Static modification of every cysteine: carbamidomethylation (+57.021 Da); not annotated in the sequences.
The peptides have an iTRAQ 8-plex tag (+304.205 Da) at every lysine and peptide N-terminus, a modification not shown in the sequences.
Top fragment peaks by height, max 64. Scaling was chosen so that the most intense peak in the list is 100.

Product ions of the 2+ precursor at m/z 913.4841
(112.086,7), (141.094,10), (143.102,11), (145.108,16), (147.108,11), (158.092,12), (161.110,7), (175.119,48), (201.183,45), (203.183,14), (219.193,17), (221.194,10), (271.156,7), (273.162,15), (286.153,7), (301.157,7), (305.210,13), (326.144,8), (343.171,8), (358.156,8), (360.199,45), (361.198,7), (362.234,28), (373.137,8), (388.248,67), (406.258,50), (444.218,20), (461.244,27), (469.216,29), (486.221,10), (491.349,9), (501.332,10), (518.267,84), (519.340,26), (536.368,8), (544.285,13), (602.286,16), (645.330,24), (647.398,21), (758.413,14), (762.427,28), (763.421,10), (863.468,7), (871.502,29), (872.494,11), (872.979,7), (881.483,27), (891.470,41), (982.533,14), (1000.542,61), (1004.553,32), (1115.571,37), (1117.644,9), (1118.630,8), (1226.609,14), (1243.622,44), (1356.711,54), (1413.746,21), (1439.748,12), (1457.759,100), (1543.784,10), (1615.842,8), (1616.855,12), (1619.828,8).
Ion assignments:
ion	m/z
y_9-CH4SO	1000.542
y_12-CH4SO	1356.711
b_1	406.258
y_1	175.119
y_3	360.199
y_11-CH4SO	1243.622
b_5	891.470
y_10-CH4SO	1115.571
b_6	1004.553
y_8-CH4SO	871.502
b_4	762.427
y_4	461.244
p-CH4SO(2+)	881.483
b_2	519.340
y_6-CH4SO	645.330
b_3	647.398
y_4-NH3	444.218
y_7-CH4SO	758.413
y_5-CH4SO	544.285
intact tag	305.210
y_1-NH3	158.092
b_2-H2O	501.332
int(LQDE)	486.221
b_7	1117.644
a_2	491.349
y_3-NH3	343.171
int(QDE)	373.137
R-NH3 immonium	112.086
y_2-NH3	286.153
Peptide: TLQDELLTM[+15.9949]TGQR
Assignment confidence: 0.99
Modifications: oxidation on M9; Chemical formula: C69[13C]7H132N21[15N]O27S; Precursor error: -1.2 ppm; Share of listed intensity explained: 52%; Backbone bonds with an ion: 10 of 12; Neutral mass: 1824.954 Da; Order taken from the database: T8-M9, G11-Q12

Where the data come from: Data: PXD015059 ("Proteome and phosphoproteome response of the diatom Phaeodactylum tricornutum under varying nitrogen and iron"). The sample material stems from Phaeodactylum tricornutum. Experimental condition: material: cells. Proteolytic enzyme: trypsin. The instrument was LTQ Orbitrap Velos.